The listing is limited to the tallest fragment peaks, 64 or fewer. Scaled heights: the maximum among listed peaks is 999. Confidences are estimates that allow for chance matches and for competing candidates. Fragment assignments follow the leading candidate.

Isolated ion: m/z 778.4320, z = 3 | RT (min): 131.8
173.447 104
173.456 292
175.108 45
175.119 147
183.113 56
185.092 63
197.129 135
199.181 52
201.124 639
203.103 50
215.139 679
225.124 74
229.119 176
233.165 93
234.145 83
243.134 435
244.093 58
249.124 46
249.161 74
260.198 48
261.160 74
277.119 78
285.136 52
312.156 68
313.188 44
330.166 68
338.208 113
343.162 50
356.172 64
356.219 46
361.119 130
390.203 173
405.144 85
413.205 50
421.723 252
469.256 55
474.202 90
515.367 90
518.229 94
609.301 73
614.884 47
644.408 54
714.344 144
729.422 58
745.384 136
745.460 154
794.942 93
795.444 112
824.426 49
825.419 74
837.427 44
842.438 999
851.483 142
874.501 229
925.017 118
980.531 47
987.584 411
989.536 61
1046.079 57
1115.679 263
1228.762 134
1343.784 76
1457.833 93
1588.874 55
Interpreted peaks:
m/z 175.119: y(1) +R
m/z 515.367: y(4) +VLK
m/z 644.408: y(5) +E
m/z 745.460: y(6) +T
m/z 874.501: y(7) +E
m/z 987.584: y(8) +L
m/z 1115.679: y(9) +K
m/z 1228.762: y(10) +L
m/z 614.884: y(10) 2+
m/z 1343.784: y(11) +D
m/z 1457.833: y(12) +N
m/z 729.422: y(12) 2+
m/z 1588.874: y(13) +M
m/z 794.942: y(13) 2+
m/z 851.483: y(14) 2+ +L
m/z 925.017: y(15) 2+ +F
m/z 989.536: y(16) 2+ +E
m/z 1046.079: y(17) 2+ +L
m/z 243.134: b(2) +EI
m/z 356.219: b(3) +L
m/z 980.531: y(16)-H2O 2+
m/z 225.124: b(2)-H2O
m/z 338.208: b(3)-H2O
m/z 215.139: a(2)
m/z 201.124: int. DL-CO
m/z 229.119: int. DL
m/z 233.165: int. FL-CO
m/z 249.124: int. EF-CO
m/z 261.160: int. FL
m/z 277.119: int. EF
m/z 312.156: int. TEV-H2O
m/z 330.166: int. TEV
m/z 343.162: int. NDL
m/z 361.119: int. MND
m/z 390.203: int. LEF
m/z 474.202: int. LMND
m/z 795.444: y(13) 2+ 13C
Matches:
- EILEFLMNDLKLETEVLKR, high
Calculated mass: 2332.2712 Da; Precursor error: +1.3 ppm; Matched intensity: 63%; Precursor neutral mass: 2332.274 Da; Residues whose order the peaks leave open: E1-I2, V16-K18

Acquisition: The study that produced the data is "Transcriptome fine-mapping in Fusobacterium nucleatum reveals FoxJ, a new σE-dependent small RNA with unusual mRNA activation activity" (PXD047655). Sample: Fusobacterium nucleatum subsp. nucleatum ATCC 23726. Proteins were subjected to digestion with trypsin. Instrument: Orbitrap Fusion (fragmentation by HCD).